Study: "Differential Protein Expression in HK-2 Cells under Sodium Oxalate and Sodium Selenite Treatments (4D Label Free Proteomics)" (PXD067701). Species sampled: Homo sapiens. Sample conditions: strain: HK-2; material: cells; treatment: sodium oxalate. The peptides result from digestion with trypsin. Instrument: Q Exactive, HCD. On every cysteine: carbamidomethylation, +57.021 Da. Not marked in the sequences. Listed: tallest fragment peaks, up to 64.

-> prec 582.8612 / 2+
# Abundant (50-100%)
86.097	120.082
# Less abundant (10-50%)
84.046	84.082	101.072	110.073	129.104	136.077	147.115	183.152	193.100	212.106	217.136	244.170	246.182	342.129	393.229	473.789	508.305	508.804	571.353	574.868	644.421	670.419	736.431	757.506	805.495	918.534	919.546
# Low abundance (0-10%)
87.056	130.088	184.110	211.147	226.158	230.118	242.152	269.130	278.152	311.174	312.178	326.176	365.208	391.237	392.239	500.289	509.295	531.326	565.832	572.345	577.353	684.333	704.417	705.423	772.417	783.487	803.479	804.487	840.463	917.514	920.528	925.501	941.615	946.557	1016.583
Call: NPGLLVPLDVK
Certainty: confident, 99%
Modifications: none; Formula: C54H93N13O15; Theoretical neutral mass: 1163.6914 Da; Error: +14.1 ppm; Intensity explained: 36%; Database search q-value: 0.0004; Observed mass: 1163.708 Da
Peak identities:
84.082 immonium K-NH3
86.097 immonium L/I
87.056 a1+
129.104 y1-H2O+
130.088 y1-NH3+
147.115 y1+
184.110 a2+
212.106 b2+
246.182 y2+
269.130 b3+
326.176 internal-PLD
571.353 y5+
670.419 y6+
783.487 y7+
804.487 b8+
919.546 b9+